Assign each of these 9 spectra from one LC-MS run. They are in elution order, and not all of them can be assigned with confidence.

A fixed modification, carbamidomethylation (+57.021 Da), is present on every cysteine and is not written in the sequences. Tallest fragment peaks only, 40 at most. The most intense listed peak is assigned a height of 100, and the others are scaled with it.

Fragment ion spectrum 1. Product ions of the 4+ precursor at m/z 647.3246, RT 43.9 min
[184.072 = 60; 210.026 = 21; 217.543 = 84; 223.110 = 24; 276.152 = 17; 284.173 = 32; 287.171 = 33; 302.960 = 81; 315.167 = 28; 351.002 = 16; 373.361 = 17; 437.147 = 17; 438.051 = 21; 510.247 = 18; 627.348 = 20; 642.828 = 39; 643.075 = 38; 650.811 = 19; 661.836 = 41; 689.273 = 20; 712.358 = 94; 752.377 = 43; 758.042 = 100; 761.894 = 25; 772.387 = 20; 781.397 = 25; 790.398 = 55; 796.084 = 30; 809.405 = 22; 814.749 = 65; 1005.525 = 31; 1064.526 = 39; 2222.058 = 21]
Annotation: 284.173 y2+ +HK, 627.348 y5+ +ETL, 661.836 y11++, 712.358 y12++ +T, 761.894 y13++ +V, 790.398 y14++ +G, 758.042 y21+++, 814.749 y23+++ +GL, 315.167 b4+, 781.397 y14-H2O++, 184.072 b3-H2O+, 287.171 a4+, 642.828 parent-H2O++++, 643.075 parent-NH3++++
Candidate: GSGLGAR(+14.02)GSSYGVTSTESYKETLHK
Probability correct: 0.35

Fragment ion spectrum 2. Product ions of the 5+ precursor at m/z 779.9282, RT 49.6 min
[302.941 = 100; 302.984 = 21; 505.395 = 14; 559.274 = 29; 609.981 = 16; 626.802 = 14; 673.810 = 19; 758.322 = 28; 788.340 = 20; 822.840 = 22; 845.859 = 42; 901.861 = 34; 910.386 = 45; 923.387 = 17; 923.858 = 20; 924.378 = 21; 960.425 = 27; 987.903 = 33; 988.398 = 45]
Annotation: 559.274 y9++, 673.810 y11++ +ND, 788.340 y13++ +ND, 845.859 y14++ +D, 910.386 y15++ +E, 923.387 b16++, 987.903 b17++ +E, 901.861 y15-NH3++, 988.398 b17++ isotope
Candidate: SIMKDLHSDDNEEESDEVEDNDNDSEMERPVNR picked at isotope +3
Probability correct: 0.50
Alternative assignments: SIMKDLHSDDN(+0.98)EEESDEVEDNDNDSEMERPVNR picked at isotope +2 (confidence 0.05)

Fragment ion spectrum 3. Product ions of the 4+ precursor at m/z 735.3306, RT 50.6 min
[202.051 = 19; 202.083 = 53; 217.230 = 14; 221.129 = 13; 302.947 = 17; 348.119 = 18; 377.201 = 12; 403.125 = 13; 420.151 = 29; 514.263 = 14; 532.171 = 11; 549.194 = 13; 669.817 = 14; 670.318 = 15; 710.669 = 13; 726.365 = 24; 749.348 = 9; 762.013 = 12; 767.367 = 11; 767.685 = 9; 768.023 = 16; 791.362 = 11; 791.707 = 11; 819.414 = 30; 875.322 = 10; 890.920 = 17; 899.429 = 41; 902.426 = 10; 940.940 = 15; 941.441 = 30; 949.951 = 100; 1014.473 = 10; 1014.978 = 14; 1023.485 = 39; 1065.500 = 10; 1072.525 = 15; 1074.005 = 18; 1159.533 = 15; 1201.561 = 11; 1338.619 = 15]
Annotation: none made
Candidate: no confident match

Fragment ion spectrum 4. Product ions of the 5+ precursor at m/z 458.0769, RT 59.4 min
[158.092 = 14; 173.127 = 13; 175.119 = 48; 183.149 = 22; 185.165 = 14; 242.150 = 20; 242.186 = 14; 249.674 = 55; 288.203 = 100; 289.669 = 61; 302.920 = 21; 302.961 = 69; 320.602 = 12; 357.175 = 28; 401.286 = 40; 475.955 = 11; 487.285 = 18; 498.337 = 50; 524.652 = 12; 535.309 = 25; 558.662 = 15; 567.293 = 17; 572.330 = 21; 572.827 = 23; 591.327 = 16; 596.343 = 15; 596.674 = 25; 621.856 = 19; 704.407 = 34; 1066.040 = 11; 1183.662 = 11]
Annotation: 175.119 y1+ +R, 288.203 y2+ +L, 401.286 y3+ +I, 498.337 y4+ +P, 249.674 y4++, 242.150 b2+ +IQ, 357.175 b3+ +D, 487.285 b13+++, 596.343 b16+++ +VNN, 158.092 y1-NH3+, 572.827 y10-H2O++, 621.856 y11-NH3++, 242.186 int. LK, 596.674 b16+++ isotope
Candidate: IQDLKVSLKPLHSVNNPILR picked at isotope +2
Probability correct: 0.85
Modifications: none
Explained intensity: 55%
Organism: Homo sapiens

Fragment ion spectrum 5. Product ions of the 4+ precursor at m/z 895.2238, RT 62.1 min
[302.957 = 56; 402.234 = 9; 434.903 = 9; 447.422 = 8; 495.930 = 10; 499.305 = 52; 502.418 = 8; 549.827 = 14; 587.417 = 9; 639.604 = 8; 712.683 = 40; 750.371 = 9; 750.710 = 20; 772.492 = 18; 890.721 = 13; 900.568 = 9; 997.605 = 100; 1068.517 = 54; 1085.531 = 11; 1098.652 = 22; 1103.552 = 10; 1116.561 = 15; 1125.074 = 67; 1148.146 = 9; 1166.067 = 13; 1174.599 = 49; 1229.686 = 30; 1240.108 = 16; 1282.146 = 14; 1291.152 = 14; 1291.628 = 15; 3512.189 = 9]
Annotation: 587.417 y5+, 772.492 y7+ +GQ, 900.568 y8+ +Q, 997.605 y9+ +P, 499.305 y9++, 1098.652 y10+ +T, 549.827 y10++, 1229.686 y11+ +M, 1103.552 b10+, 1068.517 b20++, 712.683 b20+++, 1125.074 b21++ +L, 750.371 b21+++, 1174.599 b22++ +V, 1240.108 b23++ +M, 1085.531 b10-H2O+, 1116.561 b21-NH3++, 1166.067 b22-NH3++, 1282.146 b24-NH3++, 890.721 parent-NH3++++, 750.710 b21+++ isotope
Candidate: KKDQATENTSPLNTPHTSANLVMTPQGQLLTLK picked at isotope +1
Probability correct: 0.90
Modifications: none
Explained intensity: 79%
Organism: Homo sapiens

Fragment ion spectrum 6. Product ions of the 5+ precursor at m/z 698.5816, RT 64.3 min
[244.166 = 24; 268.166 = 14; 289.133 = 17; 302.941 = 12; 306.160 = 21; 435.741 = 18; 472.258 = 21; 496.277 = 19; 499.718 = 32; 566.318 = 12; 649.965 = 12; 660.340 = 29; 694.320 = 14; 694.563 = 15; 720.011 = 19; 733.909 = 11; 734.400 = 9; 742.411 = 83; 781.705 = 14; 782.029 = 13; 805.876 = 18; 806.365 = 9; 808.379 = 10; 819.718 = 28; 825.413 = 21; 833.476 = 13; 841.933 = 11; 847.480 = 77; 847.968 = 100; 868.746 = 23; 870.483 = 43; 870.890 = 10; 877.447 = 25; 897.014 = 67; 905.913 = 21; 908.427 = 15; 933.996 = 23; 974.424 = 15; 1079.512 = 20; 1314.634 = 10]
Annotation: 244.166 y2+ +PK, 472.258 y4+ +PM, 660.340 y6+ +ST, 870.483 y8+ +PL, 435.741 y8++, 1314.634 y12+, 566.318 b10++, 742.411 b14++, 847.480 b16++ +PL, 897.014 b17++ +V, 268.166 int. PGL, 496.277 int. PGLLD
Candidate: KGPKRPQQPNPPSAPLVPGLLDQSNPLSTPMPK picked at isotope +2
Probability correct: 0.60
Alternative assignments: KGPKRPQQPNPPSAPLVPGLLDQSN(+0.98)PLSTPMPK picked at isotope +1 (confidence 0.25); KGPKRPQQPNPPSAPLVPGLLDQ(+0.98)SNPLSTPMPK picked at isotope +1 (confidence 0.05)
Organism: Homo sapiens

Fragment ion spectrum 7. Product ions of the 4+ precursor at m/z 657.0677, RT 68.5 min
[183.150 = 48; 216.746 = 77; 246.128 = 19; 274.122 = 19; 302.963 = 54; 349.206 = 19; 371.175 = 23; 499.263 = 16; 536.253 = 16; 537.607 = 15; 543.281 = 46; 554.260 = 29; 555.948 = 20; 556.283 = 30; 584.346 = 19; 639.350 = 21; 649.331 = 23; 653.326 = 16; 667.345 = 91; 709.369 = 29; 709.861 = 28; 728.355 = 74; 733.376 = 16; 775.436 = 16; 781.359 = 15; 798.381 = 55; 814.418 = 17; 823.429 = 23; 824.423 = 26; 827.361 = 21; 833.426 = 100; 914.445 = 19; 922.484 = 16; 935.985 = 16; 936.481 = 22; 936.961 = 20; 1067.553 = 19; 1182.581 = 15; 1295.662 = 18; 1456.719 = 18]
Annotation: 349.206 y3+ +TTK, 823.429 y7+, 1067.553 y9+ +ML, 1182.581 y10+ +D, 1295.662 y11+ +L, 728.355 y12++ +C, 833.426 y14++ +PI, 555.948 y14+++, 554.260 b5+, 667.345 b6+ +L, 798.381 b7+ +M, 824.423 y14-H2O++, 649.331 b6-H2O+, 246.128 int. IC-CO, 274.122 int. IC, 371.175 int. CPI, 556.283 y14+++ isotope
Candidate: SLHSELMCPICLDMLKNTMTTK picked at isotope +2
Probability correct: 0.90
Modifications: only the fixed ones
Explained intensity: 51%

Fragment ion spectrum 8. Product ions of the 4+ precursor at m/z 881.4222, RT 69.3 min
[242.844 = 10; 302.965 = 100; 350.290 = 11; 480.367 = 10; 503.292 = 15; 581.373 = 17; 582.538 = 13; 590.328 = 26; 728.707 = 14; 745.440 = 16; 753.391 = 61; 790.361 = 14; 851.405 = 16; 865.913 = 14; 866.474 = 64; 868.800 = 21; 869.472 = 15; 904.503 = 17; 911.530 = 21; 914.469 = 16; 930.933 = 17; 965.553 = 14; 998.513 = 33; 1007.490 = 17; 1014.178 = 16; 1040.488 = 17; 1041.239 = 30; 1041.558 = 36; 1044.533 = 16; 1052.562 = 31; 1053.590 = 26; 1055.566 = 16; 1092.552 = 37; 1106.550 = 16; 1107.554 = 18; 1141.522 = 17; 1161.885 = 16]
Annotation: 503.292 y4+, 590.328 y5+ +S, 753.391 y6+ +Y, 866.474 y7+ +I, 965.553 y8+ +V, 1052.562 y9+ +S, 851.405 y15++, 1007.490 b9+, 1106.550 b10+ +V, 1040.488 b18++, 1107.554 b10+ isotope
Candidate: SSPFKDLMTVPESRDEEMSNSTSVIYSNLTR picked at isotope +2
Probability correct: 0.85
Modifications: none
Explained intensity: 34%
Organism: Homo sapiens

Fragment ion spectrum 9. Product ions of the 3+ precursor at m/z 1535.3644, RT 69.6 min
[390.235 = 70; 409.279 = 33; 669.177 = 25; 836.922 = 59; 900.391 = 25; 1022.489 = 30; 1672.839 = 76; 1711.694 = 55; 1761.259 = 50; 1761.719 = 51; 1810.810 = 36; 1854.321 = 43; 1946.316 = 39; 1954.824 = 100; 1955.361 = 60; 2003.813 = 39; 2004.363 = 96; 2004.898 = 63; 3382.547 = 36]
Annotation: 390.235 y4+, 1672.839 y14+, 836.922 y14++, 1711.694 y29++, 1761.259 y30++ +V, 1810.810 y31++ +V, 1854.321 y32++ +S, 1954.824 y34++ +SN, 2004.363 y35++ +V, 1946.316 y34-NH3++, 409.279 int. PVIV
Candidate: WTPVIVSNSVVSEEEEEEAEEGEN(+0.98)EEPQCQERELEISVGK
Probability correct: 0.45

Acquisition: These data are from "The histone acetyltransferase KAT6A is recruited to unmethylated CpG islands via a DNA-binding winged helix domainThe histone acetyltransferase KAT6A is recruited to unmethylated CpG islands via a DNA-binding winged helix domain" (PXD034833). Species: Homo sapiens. Sample details: strain: HEK293; material: cells; extract: FLAG immunoprecipitation. Enzymatic digestion was performed using trypsin. MS2 spectra: HCD, acquired on Q Exactive HF.